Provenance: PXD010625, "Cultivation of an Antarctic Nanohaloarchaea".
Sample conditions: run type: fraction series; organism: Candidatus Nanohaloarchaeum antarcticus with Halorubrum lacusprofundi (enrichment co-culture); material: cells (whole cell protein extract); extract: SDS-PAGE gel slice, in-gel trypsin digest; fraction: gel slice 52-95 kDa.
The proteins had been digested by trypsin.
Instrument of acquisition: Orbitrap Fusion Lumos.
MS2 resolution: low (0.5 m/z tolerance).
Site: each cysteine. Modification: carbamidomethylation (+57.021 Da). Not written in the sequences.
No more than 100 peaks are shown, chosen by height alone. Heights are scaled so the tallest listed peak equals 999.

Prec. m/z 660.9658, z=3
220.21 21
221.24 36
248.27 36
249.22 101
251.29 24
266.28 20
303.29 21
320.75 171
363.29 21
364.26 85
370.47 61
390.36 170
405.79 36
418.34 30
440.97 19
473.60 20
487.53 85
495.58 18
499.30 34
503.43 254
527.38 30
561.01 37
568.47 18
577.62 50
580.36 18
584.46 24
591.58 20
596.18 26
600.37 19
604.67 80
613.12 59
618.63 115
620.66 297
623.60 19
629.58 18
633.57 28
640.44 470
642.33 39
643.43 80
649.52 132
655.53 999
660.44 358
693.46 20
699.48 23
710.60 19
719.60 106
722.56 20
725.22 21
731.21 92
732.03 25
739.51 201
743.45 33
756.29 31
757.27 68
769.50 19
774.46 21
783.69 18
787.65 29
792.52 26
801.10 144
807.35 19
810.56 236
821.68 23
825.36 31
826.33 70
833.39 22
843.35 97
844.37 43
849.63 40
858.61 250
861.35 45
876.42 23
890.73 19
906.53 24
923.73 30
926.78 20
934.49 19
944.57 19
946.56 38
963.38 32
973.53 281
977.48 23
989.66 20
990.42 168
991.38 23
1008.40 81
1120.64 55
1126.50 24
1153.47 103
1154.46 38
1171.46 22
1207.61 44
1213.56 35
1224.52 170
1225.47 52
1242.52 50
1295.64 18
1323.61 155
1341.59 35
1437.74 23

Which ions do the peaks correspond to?
303.29,y3
390.36,y4
503.43,y5
640.44,y6
320.75,y6^2+
739.51,y7
810.56,y8
405.79,y8^2+
973.53,y9
487.53,y9^2+
1120.64,y10
561.01,y10^2+
1207.61,y11
1437.74,y13
719.60,y13^2+
801.10,y14^2+
858.61,y15^2+
618.63,y16^3+
774.46,b6
861.35,b7
1008.40,b8
1171.46,b9
1242.52,b10
1341.59,b11
248.27,b2-H2O
249.22,b2-NH3
363.29,b3-H2O
364.26,b3-NH3
642.33,b5-NH3
756.29,b6-H2O
757.27,b6-NH3
843.35,b7-H2O
990.42,b8-H2O
1153.47,b9-H2O
1224.52,b10-H2O
1323.61,b11-H2O
833.39,a7
731.21,b12-H2O^2+ or b12-NH3^2+
1225.47,b10-H2O M+1

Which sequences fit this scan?
QHDYDDSFYAVHISAGR
ID confidence: 99%

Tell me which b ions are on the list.
b6, b7, b8, b9, b10 and b11.